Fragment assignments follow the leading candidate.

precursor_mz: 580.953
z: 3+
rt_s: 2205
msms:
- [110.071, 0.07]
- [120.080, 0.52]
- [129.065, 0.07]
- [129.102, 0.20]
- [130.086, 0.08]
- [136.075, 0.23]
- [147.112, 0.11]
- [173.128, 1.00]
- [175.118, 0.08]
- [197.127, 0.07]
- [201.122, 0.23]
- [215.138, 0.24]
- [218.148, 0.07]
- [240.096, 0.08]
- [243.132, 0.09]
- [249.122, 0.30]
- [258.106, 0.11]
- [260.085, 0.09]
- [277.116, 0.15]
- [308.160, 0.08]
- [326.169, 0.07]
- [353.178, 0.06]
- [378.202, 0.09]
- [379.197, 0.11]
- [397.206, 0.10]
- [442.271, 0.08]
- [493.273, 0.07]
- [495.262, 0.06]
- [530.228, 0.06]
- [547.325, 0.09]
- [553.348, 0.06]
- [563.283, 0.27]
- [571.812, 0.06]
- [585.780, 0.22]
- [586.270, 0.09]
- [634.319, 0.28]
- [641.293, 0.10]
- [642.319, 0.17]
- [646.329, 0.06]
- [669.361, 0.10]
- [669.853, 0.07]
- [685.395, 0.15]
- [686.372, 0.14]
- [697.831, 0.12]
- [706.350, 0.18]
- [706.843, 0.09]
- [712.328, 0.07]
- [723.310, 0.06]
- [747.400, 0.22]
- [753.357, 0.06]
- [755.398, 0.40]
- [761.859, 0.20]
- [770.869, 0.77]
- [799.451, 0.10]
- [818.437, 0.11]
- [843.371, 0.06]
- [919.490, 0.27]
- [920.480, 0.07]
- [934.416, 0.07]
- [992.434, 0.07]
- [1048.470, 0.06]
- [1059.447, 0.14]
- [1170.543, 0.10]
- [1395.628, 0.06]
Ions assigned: imm. F (120.080); y1-H2O (129.102); y1-NH3 (130.086); imm. Y (136.075); y1 (147.112); a2 (173.128); b2 (201.122); y2 (218.148); int(EQ-H2O) (240.096); int(EQ) (258.106); y4 (493.273); y9++ (585.780); y10++ (642.319); y11-NH3++ (697.831); y11++ (706.350); b12-H2O++ (753.357); y12-H2O++ (761.859); y12++ (770.869); y9 (1170.543)
Matches:
- TVEQIYQDRDQFAK (confidence 99%)
PTMs: none | Elemental formula: C76H117N21O26 | From protein: Flotillin-2 (FLOT2, Q14254)

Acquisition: Organism(s): Homo sapiens. The spectra were recorded with HCD fragmentation.